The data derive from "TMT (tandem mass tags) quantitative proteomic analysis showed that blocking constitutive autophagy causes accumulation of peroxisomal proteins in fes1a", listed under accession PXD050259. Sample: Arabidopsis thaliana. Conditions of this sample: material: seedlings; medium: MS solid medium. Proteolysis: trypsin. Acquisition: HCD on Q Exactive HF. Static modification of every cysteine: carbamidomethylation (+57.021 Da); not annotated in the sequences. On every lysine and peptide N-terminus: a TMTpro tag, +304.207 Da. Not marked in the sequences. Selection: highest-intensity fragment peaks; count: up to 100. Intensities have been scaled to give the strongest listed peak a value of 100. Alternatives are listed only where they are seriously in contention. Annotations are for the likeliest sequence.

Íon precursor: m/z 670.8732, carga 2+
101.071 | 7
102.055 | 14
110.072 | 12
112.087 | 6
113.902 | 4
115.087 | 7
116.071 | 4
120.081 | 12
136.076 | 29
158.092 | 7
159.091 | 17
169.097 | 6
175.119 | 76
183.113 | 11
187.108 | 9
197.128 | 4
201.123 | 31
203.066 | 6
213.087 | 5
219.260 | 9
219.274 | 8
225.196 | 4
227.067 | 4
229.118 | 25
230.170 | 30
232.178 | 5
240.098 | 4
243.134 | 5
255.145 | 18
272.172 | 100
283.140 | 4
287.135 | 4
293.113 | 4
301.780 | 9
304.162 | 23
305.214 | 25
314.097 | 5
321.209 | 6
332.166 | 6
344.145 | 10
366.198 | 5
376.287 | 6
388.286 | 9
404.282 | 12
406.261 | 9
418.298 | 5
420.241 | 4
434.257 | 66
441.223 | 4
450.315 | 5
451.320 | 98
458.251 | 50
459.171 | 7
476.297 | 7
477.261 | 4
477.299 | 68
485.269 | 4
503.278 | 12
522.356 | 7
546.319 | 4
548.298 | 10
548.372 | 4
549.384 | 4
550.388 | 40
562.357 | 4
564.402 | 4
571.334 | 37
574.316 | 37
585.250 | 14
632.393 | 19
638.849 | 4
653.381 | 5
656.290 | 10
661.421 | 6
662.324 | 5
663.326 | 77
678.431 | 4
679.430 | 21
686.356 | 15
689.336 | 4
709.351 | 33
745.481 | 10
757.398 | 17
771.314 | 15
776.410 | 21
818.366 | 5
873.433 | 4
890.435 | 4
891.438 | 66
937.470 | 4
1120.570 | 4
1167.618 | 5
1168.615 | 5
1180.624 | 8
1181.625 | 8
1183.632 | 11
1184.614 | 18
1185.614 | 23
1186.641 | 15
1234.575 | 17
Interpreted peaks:
- 175.119: y_1
- 304.162: y_2
- 709.351: y_5
- 937.470: y_7
- 404.282: b_1
- 632.393: b_3
- 745.481: b_4
- 158.092: y_1-NH3
- 287.135: y_2-NH3
- 376.287: a_1
- 102.055: immonium E
- 112.087: immonium R-NH3
- 136.076: immonium Y
- 305.214: cleaved tag
Candidates, best first: {"VLDIYEER": "90%"}
Molecular formula: C54[13C]7H98N12[15N]2O19
Mass error: +0.8 ppm
Neutral mass: 1339.732 Da
Likely also present: ENDIDLDDVEVK [z=3] - y_1 451.320, b_2 548.298, y_2 550.388, b_3 663.326, y_3 679.430, b_4 776.410, b_5 891.438, b_8 1234.575